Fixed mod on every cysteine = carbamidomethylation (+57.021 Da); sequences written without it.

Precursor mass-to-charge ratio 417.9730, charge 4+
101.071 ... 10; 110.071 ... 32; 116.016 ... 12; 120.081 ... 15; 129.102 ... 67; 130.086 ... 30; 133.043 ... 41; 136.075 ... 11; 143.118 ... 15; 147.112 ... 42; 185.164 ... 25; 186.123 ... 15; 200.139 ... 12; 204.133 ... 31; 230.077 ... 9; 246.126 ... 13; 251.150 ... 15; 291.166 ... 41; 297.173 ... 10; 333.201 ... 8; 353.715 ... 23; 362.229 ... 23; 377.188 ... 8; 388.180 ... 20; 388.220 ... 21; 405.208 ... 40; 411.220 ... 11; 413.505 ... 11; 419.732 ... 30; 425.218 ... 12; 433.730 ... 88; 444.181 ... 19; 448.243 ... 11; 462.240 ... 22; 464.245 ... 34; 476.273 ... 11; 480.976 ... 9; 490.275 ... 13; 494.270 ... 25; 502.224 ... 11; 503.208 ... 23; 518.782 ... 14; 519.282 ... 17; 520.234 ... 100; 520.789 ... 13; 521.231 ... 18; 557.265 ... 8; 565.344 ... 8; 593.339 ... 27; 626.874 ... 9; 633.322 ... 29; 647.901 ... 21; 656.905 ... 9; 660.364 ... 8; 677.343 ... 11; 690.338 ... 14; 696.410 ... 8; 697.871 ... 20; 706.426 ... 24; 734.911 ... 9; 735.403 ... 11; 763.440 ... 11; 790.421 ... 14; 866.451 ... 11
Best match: KEVHVLCLGLDNSGK
Posterior probability: 0.99
Formula: C71H121N21O23S
Monoisotopic mass: 1667.8665 Da
Error: -2.2 ppm
Share of listed intensity explained: 61%
Cleavages seen: 11 of 14
Fragment assignments:
520.234,y_5
433.730,b_7²⁺
129.102,y_1-H2O
147.112,y_1
291.166,y_3
133.043,imm(C(cam))
405.208,y_4
110.071,imm(H)
204.133,y_2
130.086,y_1-NH3
633.322,y_6
593.339,b_5
494.270,b_4
706.426,b_6
353.715,b_6²⁺
503.208,y_5-NH3
388.180,y_4-NH3
519.282,b_9²⁺ M+1
186.123,y_2-H2O
690.338,y_7
518.782,b_9²⁺
490.275,b_8²⁺
425.218,b_7-NH3²⁺
502.224,y_5-H2O
866.451,b_7
297.173,b_5²⁺
230.077,int. DN
565.344,a_5

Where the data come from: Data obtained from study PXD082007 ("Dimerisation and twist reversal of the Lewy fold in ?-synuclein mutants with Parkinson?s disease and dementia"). Biological source: Homo sapiens. Sample details: material: brain; extract: sarkosyl-insoluble fraction; method: label-free LC-MS/MS, Q Exactive Plus. The proteins had been digested by trypsin. Fragmentation was carried out by HCD.